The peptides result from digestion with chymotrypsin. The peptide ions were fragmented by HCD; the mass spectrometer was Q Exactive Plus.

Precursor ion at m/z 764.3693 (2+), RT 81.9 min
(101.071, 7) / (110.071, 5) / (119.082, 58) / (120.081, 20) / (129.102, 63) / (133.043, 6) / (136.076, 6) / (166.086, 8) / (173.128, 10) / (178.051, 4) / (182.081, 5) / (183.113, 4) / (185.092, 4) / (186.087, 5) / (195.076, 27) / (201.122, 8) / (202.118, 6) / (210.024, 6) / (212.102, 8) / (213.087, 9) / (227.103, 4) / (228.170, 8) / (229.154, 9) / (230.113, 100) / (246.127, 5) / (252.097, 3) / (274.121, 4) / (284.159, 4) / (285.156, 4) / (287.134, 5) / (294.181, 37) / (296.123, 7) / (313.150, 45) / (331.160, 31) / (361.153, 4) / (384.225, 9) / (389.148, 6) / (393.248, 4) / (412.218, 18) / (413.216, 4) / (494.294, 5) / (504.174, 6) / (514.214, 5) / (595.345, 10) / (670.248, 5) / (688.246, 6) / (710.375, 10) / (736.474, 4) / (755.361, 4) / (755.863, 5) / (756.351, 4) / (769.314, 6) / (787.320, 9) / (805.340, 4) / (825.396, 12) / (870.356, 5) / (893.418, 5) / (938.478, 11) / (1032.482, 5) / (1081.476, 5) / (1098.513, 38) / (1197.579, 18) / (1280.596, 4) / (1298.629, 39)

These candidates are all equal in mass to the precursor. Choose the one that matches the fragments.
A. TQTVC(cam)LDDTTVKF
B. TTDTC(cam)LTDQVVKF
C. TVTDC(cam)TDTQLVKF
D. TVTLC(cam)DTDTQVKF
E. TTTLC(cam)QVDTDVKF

TQTVC(cam)LDDTTVKF, labeled A. Matched b and y ions: 13 for A, 3 for B, 4 for C, 4 for D and 4 for E.

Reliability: 99%
Ion assignments: 101.071 imm Q; 120.081 imm F; 133.043 imm C(cam); 166.086 y1; 173.128 internal TV-CO; 183.113 internal TV-H2O; 201.122 internal TV; 202.118 a2; 212.102 b2-H2O; 213.087 b2-NH3; 228.170 internal VK; 230.113 b2; 246.127 internal C(cam)L-CO; 274.121 internal C(cam)L; 294.181 y2; 313.150 b3-H2O; 331.160 b3; 361.153 internal TVC(cam); 389.148 internal C(cam)LD; 393.248 y3; 412.218 b4-H2O; 494.294 y4; 504.174 internal C(cam)LDD; 595.345 y5; 710.375 y6; 755.361 prec-H2O²⁺; 755.863 prec-NH3²⁺; 825.396 y7; 938.478 y8; 1081.476 y9-NH3; 1098.513 y9; 1197.579 y10; 1298.629 y11